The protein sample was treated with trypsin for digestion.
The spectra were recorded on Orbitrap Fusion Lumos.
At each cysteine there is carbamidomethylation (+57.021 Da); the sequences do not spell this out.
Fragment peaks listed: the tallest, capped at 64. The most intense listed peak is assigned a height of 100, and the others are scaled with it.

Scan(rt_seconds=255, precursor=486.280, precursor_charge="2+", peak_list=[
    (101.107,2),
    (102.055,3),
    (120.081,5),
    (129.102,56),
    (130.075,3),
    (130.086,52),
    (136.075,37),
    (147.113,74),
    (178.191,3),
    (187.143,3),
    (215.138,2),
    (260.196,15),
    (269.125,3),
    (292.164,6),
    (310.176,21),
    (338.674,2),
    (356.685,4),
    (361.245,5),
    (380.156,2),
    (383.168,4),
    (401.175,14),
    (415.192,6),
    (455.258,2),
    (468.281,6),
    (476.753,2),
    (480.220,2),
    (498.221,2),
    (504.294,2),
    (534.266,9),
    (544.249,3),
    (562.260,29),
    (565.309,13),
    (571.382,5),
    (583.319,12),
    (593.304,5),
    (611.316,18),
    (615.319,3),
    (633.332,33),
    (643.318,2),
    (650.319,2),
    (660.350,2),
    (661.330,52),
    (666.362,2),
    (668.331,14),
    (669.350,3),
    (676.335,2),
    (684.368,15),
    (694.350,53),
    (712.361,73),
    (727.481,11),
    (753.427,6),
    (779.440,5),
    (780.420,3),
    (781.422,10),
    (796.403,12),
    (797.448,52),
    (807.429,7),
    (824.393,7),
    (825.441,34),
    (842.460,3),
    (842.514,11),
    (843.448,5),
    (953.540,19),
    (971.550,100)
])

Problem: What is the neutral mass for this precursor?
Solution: Multiplying (m/z − 1.00728) by 2 gives a neutral mass of 970.545 Da.

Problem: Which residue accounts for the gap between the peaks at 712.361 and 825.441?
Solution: Gap 113.080: leucine or isoleucine (L/I), residue mass 113.084.

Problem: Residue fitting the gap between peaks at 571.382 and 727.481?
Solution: The gap is 156.099, which matches arginine (R), residue mass 156.101.

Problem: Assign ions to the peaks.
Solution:
- 147.11: y1
- 260.20: y2
- 361.25: y3
- 571.38: y5
- 727.48: y6
- 842.51: y7
- 401.18: b3
- 498.22: b4
- 611.32: b5
- 712.36: b6
- 356.69: b6²⁺
- 825.44: b7
- 129.10: y1-H2O
- 130.09: y1-NH3
- 383.17: b3-H2O
- 480.22: b4-H2O
- 593.30: b5-H2O
- 694.35: b6-H2O
- 807.43: b7-H2O
- 102.06: a1
- 583.32: a5
- 684.37: a6
- 797.45: a7
- 971.55: precursor
- 187.14: IT-CO internal
- 215.14: IT internal
- 101.11: immonium K

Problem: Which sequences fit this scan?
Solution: EDRPITIK 0.99